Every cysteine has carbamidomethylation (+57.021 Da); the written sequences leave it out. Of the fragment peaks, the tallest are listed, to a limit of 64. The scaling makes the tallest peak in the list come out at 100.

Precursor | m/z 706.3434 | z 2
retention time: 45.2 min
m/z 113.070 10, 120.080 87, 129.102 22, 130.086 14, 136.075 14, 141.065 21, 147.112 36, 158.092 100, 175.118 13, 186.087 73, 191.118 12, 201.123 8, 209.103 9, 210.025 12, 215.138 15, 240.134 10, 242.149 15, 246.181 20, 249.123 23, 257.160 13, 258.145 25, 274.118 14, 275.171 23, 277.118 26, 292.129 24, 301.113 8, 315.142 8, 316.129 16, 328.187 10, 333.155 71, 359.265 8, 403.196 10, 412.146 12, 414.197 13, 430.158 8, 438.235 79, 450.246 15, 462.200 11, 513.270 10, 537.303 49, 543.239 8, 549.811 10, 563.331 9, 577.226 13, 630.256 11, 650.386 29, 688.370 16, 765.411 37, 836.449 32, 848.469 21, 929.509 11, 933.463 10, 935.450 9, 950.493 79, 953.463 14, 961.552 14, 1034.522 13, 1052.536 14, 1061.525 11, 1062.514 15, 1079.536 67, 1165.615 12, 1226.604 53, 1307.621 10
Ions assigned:
147.112  y1 +K
275.171  y2 +Q
438.235  y3 +Y
537.303  y4 +V
650.386  y5 +I
765.411  y6 +D
836.449  y7 +A
950.493  y8 +N
1079.536  y9 +E
1226.604  y10 +F
186.087  b2 +NA
333.155  b3 +F
462.200  b4 +E
129.102  y1-H2O
130.086  y1-NH3
257.160  y2-H2O
258.145  y2-NH3
933.463  y8-NH3
1061.525  y9-H2O
1062.514  y9-NH3
315.142  b3-H2O
316.129  b3-NH3
630.256  b6-NH3
158.092  a2
249.123  int. FE-CO
277.118  int. FE
292.129  int. YQ
301.113  int. NAD
328.187  int. DIV
414.197  int. NADI
430.158  int. ENAD
120.080  imm F
136.075  imm Y
Peptide call: NAFENADIVYQK - secure, 99%
Modifications: none; Theoretical neutral mass: 1410.6779 Da; Share of listed intensity explained: 74%; Bond coverage: 10 of 11; Protein: Archaeal Rqc2 homolog aRqcH (rqcH, A0A8T4H058); Protein positions: 417-428; Organism: Methanococcus maripaludis; Observed mass: 1410.672 Da; Residues whose order the peaks leave open: N1-A2

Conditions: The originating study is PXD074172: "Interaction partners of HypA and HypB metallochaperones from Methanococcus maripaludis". The sample is from Methanococcus maripaludis. Conditions of this sample: material: Strep-Tactin affinity-purified protein complexes. Peptides were produced with trypsin as the protease. The instrument used was Orbitrap Fusion Lumos.